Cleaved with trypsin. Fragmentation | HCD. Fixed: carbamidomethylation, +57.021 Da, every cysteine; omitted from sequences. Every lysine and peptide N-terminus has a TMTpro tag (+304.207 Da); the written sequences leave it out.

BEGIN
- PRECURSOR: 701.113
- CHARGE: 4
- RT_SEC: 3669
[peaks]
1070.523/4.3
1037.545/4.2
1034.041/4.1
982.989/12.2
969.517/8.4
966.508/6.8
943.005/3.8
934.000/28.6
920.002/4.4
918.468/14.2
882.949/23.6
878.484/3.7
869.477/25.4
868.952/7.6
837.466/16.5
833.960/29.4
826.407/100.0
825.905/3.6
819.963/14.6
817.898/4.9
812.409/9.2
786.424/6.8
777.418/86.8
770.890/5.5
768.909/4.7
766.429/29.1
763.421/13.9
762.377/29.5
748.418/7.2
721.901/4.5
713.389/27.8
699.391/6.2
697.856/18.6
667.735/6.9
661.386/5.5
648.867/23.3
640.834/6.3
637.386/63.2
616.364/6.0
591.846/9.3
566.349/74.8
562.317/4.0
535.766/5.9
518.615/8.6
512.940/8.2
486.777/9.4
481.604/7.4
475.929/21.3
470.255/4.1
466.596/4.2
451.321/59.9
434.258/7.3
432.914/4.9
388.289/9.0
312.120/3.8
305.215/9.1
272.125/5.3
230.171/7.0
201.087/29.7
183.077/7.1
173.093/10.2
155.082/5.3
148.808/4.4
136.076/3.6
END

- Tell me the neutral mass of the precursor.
  2800.423 Da, where the mass equals 4 times (m/z − 1.00728).

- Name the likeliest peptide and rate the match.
  ELS[+79.9663]AERPLNEQIAEAEADK [0.99]

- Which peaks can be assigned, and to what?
  173.093: int. AE-CO, 183.077: int. AE-H2O, 201.087: int. AE, 272.125: int. AEA, 305.215: tag ion, 434.258: b1, 451.321: y1, 486.777: b6-H3PO4^2+, 535.766: b6^2+, 566.349: y2, 591.846: b8-H3PO4^2+, 616.364: b3-H3PO4, 637.386: y3, 640.834: b8^2+, 648.867: b9-H3PO4^2+, 697.856: b9^2+, 713.389: b10-H3PO4^2+, 748.418: y4-H2O, 762.377: b10^2+, 766.429: y4, 777.418: b11-H3PO4^2+, 817.898: b11-NH3^2+, 826.407: b11^2+, 833.960: b12-H3PO4^2+, 837.466: y5, 869.477: b13-H3PO4^2+, 882.949: b12^2+, 918.468: b13^2+, 934.000: b14-H3PO4^2+, 966.508: y6, 969.517: b15-H3PO4^2+, 982.989: b14^2+, 1034.041: b16-H3PO4^2+, 1037.545: y7, 1070.523: b6

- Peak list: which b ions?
  b1, b6, b8, b9, b10, b11, b12, b13 and b14.

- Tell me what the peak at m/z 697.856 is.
  m/z 697.856, ion b9^2+, the first 9 residues (ELSAERPLN), charge 2+.

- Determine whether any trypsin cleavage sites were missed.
  None present.

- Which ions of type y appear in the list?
  y1, y2, y3, y4, y5, y6 and y7.